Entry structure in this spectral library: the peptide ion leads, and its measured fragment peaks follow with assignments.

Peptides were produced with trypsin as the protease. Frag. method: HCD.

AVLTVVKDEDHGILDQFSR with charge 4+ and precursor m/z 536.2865
(120.08 16%) F immonium
(129.10 16%)
(136.08 7%)
(142.12 4%)
(143.12 100%) a2
(147.11 5%)
(171.11 29%) b2
(171.15 5%)
(173.13 16%) int. TV-CO
(175.12 8%) y1
(185.16 6%)
(187.14 14%) int. LT-CO
(197.13 9%) int. LT-H2O
(201.12 13%) int. TV
(215.14 15%) int. LT
(262.15 10%) y2
(265.12 4%)
(293.11 3%)
(296.20 14%) int. VLT-H2O
(314.21 4%) int. VLT
(409.22 13%) y3
(491.24 5%)
(505.26 3%)
(519.27 5%) y4-H2O
(520.25 8%) y4-NH3
(533.78 4%)
(538.77 3%)
(547.78 15%)
(553.61 3%) y14^3+
(586.63 5%) y15^3+
(587.27 4%)
(590.32 6%)
(604.32 4%) b11^2+
(614.65 3%)
(620.31 12%) y16^3+
(633.33 3%)
(635.28 3%) y5-NH3
(652.01 4%)
(652.31 16%) y5
(652.67 3%)
(658.01 17%) y17^3+
(678.35 3%)
(716.33 12%) y12^2+
(718.38 3%)
(718.87 3%)
(724.33 3%)
(765.39 23%) y6
(771.38 3%) y13-H2O^2+
(771.87 6%)
(779.47 4%)
(780.37 24%) y13^2+
(795.37 3%)
(803.43 3%) b15^2+
(820.91 3%) y14-H2O^2+
(821.41 5%) y14-H2O^2+ 13C
(829.91 23%) y14^2+
(878.47 7%) y7
(879.45 17%) y15^2+
(900.46 4%)
(929.97 8%) y16^2+
(935.49 20%) y8
(1023.47 3%)
(1072.55 7%) y9
(1122.55 4%)
Certainty: 99%

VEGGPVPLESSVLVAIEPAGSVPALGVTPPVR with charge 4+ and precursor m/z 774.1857
(120.08 17%)
(129.10 5%)
(136.08 5%)
(141.10 11%) int. PA-CO
(157.13 10%) int. AI-CO
(169.10 20%) int. PA
(175.12 9%) y1
(185.13 8%) int. AI
(201.12 8%) a2
(226.12 13%) int. PAG
(229.12 8%) b2
(234.65 5%) y4^2+
(243.13 5%) int. LE
(249.05 5%)
(282.18 6%) int. PAL
(295.14 16%)
(313.15 10%) int. PAGS
(340.19 5%) int. PLE
(384.23 5%)
(394.21 18%)
(406.17 10%)
(412.22 12%) a5
(413.23 5%)
(424.18 7%)
(440.21 6%) b5
(468.29 34%) y4
(503.81 23%) y10^2+
(505.24 5%)
(508.75 5%)
(511.29 8%) a6
(523.25 5%)
(539.28 24%) b6
(567.30 16%)
(569.34 27%) y5
(576.30 6%)
(595.31 5%)
(632.84 12%)
(668.41 10%) y6
(682.38 9%)
(709.41 15%) y15^2+
(713.42 27%)
(717.90 6%)
(725.43 49%) y7
(825.47 10%)
(826.50 11%)
(838.51 14%) y8
(878.47 6%)
(896.51 9%)
(909.55 7%) y9
(939.59 7%)
(1006.61 100%) y10
(1034.51 8%) b11-H2O
(1052.53 6%) b11
(1068.63 7%)
(1105.68 5%) y11
(1133.58 6%) b12-H2O
(1151.59 19%) b12
(1215.71 5%)
(1249.73 6%) y13
(1264.68 17%) b13
(1363.75 5%) b14
(1417.81 7%) y15
(1434.79 7%) b15
(1435.77 6%)
Certainty: 99%